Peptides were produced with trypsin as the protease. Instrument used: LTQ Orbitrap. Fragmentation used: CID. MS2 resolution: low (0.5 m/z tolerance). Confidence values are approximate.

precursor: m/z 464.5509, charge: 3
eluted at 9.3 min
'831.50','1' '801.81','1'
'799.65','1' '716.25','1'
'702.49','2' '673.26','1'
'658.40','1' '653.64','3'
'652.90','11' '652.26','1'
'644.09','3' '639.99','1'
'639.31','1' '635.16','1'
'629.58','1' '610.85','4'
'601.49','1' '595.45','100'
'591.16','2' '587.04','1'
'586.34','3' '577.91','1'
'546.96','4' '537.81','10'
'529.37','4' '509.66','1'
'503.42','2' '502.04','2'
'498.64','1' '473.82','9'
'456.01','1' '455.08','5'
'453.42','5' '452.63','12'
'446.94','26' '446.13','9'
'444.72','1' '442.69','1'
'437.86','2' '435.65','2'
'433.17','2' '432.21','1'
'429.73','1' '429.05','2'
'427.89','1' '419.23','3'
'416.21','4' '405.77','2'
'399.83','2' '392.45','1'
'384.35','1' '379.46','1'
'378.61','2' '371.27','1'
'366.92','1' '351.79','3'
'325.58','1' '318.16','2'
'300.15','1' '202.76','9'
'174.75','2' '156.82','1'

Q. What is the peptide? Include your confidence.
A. SDDQDETAINKR (very high, 99%)

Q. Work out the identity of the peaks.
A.
b2: 202.76
y6^2: 351.79
y7^2: 416.21
b4: 446.13
y8^2: 473.82
y9^2: 537.81
y10-H2O^2: 586.34
y10^2: 595.45
y11^2: 652.90
y6: 702.49

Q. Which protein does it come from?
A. Adenylate kinase (adk, A0ABQ0E4Z5), residues 162 to 173.

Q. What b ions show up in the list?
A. b2 and b4.

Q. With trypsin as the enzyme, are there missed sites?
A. Yes; the enzyme missed 1, after K11.